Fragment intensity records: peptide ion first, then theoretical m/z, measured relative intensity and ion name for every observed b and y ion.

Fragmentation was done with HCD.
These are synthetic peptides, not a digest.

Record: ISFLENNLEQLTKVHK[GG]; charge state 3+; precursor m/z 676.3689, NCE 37
201.123 33 b2
261.156 54 y1
348.192 19 b3
398.215 100 y2
497.283 39 y3
548.809 4 y8++
605.351 6 y9++
625.378 26 y4
662.373 7 y10++
704.361 3 b6
719.394 14 y11++
726.426 51 y5
783.915 12 y12++
818.404 7 b7
839.510 33 y6
957.508 3 y15++
967.568 28 y7
1096.611 41 y8
1209.695 13 y9
1323.738 7 y10
1437.781 6 y11
1566.823 3 y12

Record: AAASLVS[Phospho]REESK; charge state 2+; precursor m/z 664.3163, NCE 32
143.081 75 b2
147.113 32 y1
214.119 46 b3
234.145 100 y2
301.151 39 b4
363.187 11 y3
414.235 11 b5
492.230 5 y4
514.245 7 y8++
557.761 13 y9++
593.279 12 y10++
628.798 8 y11++
648.331 18 y5
815.329 10 y6
1094.488 9 b10
1114.514 10 y9

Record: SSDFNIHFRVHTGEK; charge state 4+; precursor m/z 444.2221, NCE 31
147.113 48 y1
175.071 42 b2
276.155 4 y2
286.145 6 y5++
333.177 12 y3
370.865 5 y9+++
408.560 4 y10+++
413.730 9 y7++
434.225 22 y4
446.574 6 y11+++
481.237 5 b12+++
487.264 47 y8++
495.597 39 y12+++
500.244 4 b13+++
533.939 34 y13+++
555.794 100 y9++
562.950 12 y14+++
571.283 13 y5
612.336 60 y10++
669.357 96 y11++
670.352 41 y6
742.891 46 y12++
800.405 15 y13++
973.521 11 y8
1110.580 6 y9

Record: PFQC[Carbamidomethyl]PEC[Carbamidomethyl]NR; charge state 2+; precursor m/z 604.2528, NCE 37
175.119 16 y1
245.128 32 b2
289.162 5 y2
338.148 11 y5++
373.187 21 b3
418.163 1 y6++
449.193 17 y3
578.235 8 y4
675.288 100 y5
835.319 72 y6
963.377 51 y7
1110.446 37 y8